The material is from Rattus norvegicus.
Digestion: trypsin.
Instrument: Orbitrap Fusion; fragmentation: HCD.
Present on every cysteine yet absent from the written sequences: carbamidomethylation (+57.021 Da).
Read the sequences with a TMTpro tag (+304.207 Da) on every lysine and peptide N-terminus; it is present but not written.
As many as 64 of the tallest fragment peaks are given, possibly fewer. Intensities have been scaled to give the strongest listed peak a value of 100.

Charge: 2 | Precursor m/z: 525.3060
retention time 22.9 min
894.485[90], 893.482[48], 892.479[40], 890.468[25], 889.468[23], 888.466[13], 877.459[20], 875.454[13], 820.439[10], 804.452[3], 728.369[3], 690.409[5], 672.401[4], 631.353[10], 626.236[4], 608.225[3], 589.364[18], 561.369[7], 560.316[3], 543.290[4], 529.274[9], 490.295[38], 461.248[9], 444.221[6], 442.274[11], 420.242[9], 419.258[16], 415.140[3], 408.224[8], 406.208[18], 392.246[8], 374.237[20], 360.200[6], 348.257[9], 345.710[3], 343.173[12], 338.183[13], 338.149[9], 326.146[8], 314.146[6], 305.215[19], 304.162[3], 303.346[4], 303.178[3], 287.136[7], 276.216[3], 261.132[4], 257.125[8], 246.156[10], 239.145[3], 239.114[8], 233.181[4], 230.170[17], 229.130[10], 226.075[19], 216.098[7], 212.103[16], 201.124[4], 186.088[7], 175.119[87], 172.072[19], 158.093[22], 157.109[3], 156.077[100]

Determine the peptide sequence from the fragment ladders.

Precursor m/z = 525.3060, charge = 2+, neutral mass = 1048.597 Da.

y ions: C-terminus first, starting mass water plus a proton (19.018):
y1 175.119: +156.101 = R
y2 246.156: +71.037 = A
y3 360.200: +114.044 = N
y4 461.248: +101.048 = T
y5 560.316: +99.068 = V
y6 631.353: +71.037 = A
Remainder from the last y ion to MH+: 418.25 = N with the terminal +304.21

b series, N-terminal residue first, counted from a proton (1.007):
b1 419.258: +418.251 = N with the terminal +304.21
b2 490.295: +71.037 = A
b3 589.364: +99.069 = V
b4 690.409: +101.045 = T
b5 804.452: +114.043 = N
Last b ion to whole peptide (MH+, less water): 227.14 = a mass that would fit A + R, or L/I + N, or Q + V

The matched peptide reads NAVTNAR and has a calculated mass of 1048.595 Da.

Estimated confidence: confident, 99%
Fragment matches: 175.12 is y1; 490.30 is b2; 158.09 is y1-NH3; 305.22 is tag ion; 589.36 is b3; 419.26 is b1; 343.17 is y3-NH3; 246.16 is y2; 229.13 is y2-NH3; 631.35 is y6; 461.25 is y4; 287.14 is internal TNA; 561.37 is a3; 444.22 is y4-NH3; 360.20 is y3; 690.41 is b4; 672.40 is b4-H2O; 543.29 is y5-NH3; 157.11 is y1-H2O; 804.45 is b5; 560.32 is y5